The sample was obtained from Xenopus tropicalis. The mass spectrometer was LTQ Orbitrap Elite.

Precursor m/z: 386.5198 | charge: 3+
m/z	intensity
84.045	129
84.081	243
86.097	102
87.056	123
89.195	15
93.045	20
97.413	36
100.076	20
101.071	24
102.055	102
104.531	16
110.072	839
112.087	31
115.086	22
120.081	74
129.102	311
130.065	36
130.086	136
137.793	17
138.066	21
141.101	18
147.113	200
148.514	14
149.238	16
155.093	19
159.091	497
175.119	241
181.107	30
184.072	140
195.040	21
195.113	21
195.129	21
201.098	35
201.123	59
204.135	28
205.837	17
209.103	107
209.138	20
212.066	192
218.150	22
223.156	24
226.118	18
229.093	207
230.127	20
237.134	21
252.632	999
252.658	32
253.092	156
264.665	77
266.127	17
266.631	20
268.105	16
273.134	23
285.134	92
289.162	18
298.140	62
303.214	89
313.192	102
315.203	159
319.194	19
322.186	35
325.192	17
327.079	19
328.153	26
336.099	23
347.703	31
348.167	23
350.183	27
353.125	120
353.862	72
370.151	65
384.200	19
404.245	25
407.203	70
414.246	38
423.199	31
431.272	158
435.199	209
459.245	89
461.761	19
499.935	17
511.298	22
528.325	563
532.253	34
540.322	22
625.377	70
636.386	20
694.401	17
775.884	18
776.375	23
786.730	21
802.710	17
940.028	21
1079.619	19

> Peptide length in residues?
Residues: 9.

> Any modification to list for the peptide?
Yes. What should be reported: phosphorylation on S4.

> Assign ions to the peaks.
imm. Q-NH3: 84.045
imm. K-NH3: 84.081
imm. L/I: 86.097
imm. Q: 101.071
imm. H: 110.072
imm. R-NH3: 112.087
y1: 175.119
b2: 253.092
y4++: 264.665
b5-H3PO4++: 266.631
y2: 303.214
y5++: 313.192
y6-H3PO4++: 347.703
b3-H2O: 348.167
parent-H3PO4+++: 353.862
y7-H3PO4++: 404.245
y3-NH3: 414.246
y3: 431.272
b4-H3PO4: 435.199
y8-H3PO4++: 461.761
y4-NH3: 511.298
y4: 528.325
b5-H3PO4: 532.253
y5: 625.377
y6-H3PO4: 694.401

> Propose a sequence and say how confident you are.
HDLS[Phospho]PPQKR
Posterior probability: 0.99

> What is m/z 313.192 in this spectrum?
m/z 313.192, ion y5++, the last 5 residues (PPQKR), charge 2+.

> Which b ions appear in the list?
b2.

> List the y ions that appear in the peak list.
y1, y2, y3, y4 and y5.